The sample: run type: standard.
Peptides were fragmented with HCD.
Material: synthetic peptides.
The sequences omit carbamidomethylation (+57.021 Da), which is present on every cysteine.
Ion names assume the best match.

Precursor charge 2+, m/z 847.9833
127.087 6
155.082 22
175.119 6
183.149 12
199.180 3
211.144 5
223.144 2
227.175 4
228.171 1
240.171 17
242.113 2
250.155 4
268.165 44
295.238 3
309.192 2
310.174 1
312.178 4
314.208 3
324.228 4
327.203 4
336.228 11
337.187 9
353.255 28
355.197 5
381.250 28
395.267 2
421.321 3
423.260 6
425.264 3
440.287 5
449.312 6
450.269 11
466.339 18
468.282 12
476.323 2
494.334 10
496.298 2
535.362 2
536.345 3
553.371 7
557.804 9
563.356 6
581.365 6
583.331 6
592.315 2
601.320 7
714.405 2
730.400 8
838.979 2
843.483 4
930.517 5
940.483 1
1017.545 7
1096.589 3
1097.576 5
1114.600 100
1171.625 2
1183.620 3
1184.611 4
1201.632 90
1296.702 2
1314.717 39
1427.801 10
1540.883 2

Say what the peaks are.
{"175.12": "y1 +R", "312.18": "y2 +H", "425.26": "y3 +L", "496.30": "y4 +A", "583.33": "y5 +S", "730.40": "y6 +F", "843.48": "y7 +L", "930.52": "y8 +S", "1017.55": "y9 +S", "1114.60": "y10 +P", "557.80": "y10^2+", "1201.63": "y11 +S", "601.32": "y11^2+", "1314.72": "y12 +L", "1427.80": "y13 +L", "714.41": "y13^2+", "1540.88": "y14 +I", "155.08": "b2 +GP", "268.17": "b3 +I", "381.25": "b4 +L", "494.33": "b5 +L", "581.37": "b6 +S", "1096.59": "y10-H2O", "1097.58": "y10-NH3", "1183.62": "y11-H2O", "1184.61": "y11-NH3", "592.32": "y11-H2O^2+", "1296.70": "y12-H2O", "250.16": "b3-H2O", "476.32": "b5-H2O", "563.36": "b6-H2O", "127.09": "a2", "240.17": "a3", "353.26": "a4", "466.34": "a5", "553.37": "a6", "838.98": "parent-H2O^2+", "183.15": "internal PI-CO", "199.18": "internal IL-CO", "211.14": "internal PI", "227.18": "internal IL", "314.21": "internal LLS", "324.23": "internal PIL"}

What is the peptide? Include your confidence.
{"GPILLSPSSLFSALHR": 0.99}

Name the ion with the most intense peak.
For m/z 1114.600, the assignment is y10: the last 10 residues (PSSLFSALHR), charge 1+.

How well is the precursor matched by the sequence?
Referenced to the computed m/z of 847.9830, the error is +0.3 ppm.

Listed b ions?
b2, b3, b4, b5 and b6.

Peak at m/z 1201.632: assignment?
The ion y11 accounts for m/z 1201.632: the last 11 residues (SPSSLFSALHR), charge 1+.